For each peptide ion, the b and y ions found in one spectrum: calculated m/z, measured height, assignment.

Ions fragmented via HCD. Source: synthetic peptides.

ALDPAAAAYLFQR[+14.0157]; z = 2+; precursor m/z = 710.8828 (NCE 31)
811.446 / 999 = y(6)
882.483 / 989 = y(7)
740.409 / 779 = y(5)
953.520 / 589 = y(8)
577.346 / 370 = y(4)
464.262 / 320 = y(3)
300.155 / 250 = b(3)
189.135 / 140 = y(1)
539.282 / 120 = b(6)
610.320 / 90 = b(7)
317.193 / 70 = y(2)
468.245 / 70 = b(5)
397.208 / 60 = b(4)
681.357 / 60 = b(8)
185.128 / 50 = b(2)
844.420 / 30 = b(9)

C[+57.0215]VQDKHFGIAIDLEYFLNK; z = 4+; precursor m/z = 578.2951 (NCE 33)
692.838 / 999 = b(12)²⁺
684.372 / 549 = y(5)
578.782 / 480 = b(10)²⁺
261.156 / 390 = y(2)
521.308 / 330 = y(4)
374.240 / 290 = y(3)
543.263 / 220 = b(9)²⁺
813.414 / 220 = y(6)
260.106 / 190 = b(2)
486.721 / 140 = b(8)²⁺
635.324 / 130 = b(11)²⁺
749.380 / 110 = b(13)²⁺
147.113 / 90 = y(1)
388.165 / 70 = b(3)
342.689 / 60 = y(5)²⁺
503.192 / 60 = b(4)
813.901 / 60 = b(14)²⁺
577.808 / 50 = y(9)²⁺
926.498 / 40 = y(7)
915.414 / 30 = b(7)
1041.525 / 30 = y(8)
462.227 / 20 = b(12)³⁺
972.436 / 20 = b(8)
1085.520 / 10 = b(9)

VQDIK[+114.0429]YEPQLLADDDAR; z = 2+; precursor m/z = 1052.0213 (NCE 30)
1113.553 / 999 = y(10)
343.161 / 789 = b(3)
246.156 / 430 = y(2)
1405.659 / 300 = y(12)
662.274 / 290 = y(6)
228.134 / 260 = b(2)
1242.596 / 240 = y(11)
775.358 / 210 = y(7)
476.210 / 190 = y(4)
456.245 / 170 = b(4)
698.383 / 150 = b(5)
361.183 / 140 = y(3)
591.237 / 110 = y(5)
888.442 / 110 = y(8)
990.489 / 110 = b(7)
861.446 / 100 = b(6)
175.119 / 50 = y(1)
1016.501 / 50 = y(9)
1647.797 / 50 = y(13)
824.402 / 40 = y(13)²⁺
1875.908 / 20 = y(15)